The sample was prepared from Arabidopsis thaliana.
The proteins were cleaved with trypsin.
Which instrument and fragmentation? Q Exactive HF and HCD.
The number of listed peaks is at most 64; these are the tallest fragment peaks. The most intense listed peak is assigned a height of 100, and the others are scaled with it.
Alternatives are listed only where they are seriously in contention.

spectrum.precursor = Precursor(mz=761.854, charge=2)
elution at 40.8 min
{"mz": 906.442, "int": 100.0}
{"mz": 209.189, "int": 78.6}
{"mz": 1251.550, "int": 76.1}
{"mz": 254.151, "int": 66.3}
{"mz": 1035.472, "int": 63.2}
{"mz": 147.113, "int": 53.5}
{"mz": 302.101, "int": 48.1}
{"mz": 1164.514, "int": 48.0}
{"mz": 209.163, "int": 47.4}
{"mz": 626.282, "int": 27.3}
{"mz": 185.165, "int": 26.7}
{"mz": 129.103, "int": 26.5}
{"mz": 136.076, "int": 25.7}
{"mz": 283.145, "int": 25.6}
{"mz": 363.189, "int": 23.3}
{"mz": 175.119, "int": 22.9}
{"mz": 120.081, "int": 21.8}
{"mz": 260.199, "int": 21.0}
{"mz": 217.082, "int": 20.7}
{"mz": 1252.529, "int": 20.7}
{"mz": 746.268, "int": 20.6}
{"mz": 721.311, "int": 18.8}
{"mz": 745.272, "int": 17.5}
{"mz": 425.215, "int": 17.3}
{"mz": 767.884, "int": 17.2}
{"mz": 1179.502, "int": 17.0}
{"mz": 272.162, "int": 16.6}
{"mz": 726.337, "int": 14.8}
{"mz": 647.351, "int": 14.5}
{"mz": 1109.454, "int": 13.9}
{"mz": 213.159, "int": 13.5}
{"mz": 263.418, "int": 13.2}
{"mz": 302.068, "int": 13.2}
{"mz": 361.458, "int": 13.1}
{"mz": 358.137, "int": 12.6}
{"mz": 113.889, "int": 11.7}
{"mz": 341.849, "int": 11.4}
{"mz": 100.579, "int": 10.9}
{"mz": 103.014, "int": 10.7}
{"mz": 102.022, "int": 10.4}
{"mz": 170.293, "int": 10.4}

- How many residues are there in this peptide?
  It has 14 residues.

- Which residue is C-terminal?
  Lysine [K].

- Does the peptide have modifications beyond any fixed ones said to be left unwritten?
  No, none to report.

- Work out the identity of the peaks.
  147.113 y1
260.199 y2
647.351 y5
425.215 y7++
906.442 y8
1035.472 y9
1164.514 y10
1251.550 y11
626.282 y11++
726.337 y13++
272.162 b3
129.103 y1-H2O
254.151 b3-H2O
217.082 internal SE
136.076 immonium Y

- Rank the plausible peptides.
  ASISEEGSDSHYLK, 99%

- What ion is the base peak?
  Peak m/z 906.442 -> y8: the last 8 residues (GSDSHYLK), charge 1+.

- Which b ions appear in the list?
  b3.

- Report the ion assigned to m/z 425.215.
  m/z 425.215 is assigned as y7++, that is, the last 7 residues (SDSHYLK), charge 2+.

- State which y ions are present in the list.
  y1, y2, y5, y7, y8, y9, y10, y11 and y13.